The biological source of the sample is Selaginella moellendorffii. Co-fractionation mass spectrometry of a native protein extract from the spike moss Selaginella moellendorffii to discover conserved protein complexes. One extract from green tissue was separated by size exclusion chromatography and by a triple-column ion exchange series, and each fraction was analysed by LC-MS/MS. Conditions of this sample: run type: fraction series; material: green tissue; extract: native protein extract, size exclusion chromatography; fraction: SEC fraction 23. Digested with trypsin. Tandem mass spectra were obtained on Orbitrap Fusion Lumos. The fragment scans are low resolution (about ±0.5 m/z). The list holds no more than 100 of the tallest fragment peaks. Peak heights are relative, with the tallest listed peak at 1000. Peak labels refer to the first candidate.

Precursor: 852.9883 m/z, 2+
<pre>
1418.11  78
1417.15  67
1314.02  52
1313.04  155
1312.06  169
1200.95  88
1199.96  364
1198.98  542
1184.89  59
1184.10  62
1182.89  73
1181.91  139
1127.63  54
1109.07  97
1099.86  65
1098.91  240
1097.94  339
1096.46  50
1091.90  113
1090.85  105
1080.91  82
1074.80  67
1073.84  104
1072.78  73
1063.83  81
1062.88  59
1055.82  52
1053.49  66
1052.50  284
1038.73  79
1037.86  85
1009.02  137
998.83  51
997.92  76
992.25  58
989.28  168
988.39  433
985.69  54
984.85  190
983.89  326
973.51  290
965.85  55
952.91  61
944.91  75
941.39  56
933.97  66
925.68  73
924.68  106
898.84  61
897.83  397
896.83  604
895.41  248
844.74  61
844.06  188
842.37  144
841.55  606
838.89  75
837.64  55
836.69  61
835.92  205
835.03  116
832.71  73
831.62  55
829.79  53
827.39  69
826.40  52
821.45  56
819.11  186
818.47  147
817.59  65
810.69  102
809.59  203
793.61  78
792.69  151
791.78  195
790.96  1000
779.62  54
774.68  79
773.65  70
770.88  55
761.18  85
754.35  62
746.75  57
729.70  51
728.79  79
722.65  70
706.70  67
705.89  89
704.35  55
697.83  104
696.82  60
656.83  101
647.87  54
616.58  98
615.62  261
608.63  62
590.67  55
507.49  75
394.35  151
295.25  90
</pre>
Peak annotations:
- 394.35: b3
- 507.49: b4
- 590.67: b5-H2O
- 608.63: b5
- 615.62: y7
- 616.58: y7 iso1
- 656.83: y14(2+)
- 722.65: b6
- 728.79: y8
- 809.59: b7
- 810.69: b7 iso1
- 844.06: parent-H2O(2+)
- 896.83: y10
- 897.83: y10 iso1
- 965.85: y11-H2O
- 983.89: y11
- 984.85: y11 iso1
- 1062.88: a10
- 1072.78: b10-H2O
- 1073.84: b10-NH3
- 1074.80: b10-NH3 iso1
- 1080.91: y12-NH3
- 1090.85: b10
- 1097.94: y12
- 1098.91: y12 iso1
- 1181.91: y13-NH3
- 1182.89: y13-NH3 iso1
- 1198.98: y13
- 1199.96: y13 iso1
- 1312.06: y14
- 1313.04: y14 iso1
- 1417.15: b14
Match: FFVITNSPAIGGLVAAK
Assignment confidence: 0.99
Next best: none found
Modified residues: none | Calculated monoisotopic mass: 1703.9610 Da | Intensity explained: 41% | Cleavages seen: 8 of 16 | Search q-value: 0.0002 | Residues the ladder does not order: F1-V3, P8-A9, G11-V14, A15-K17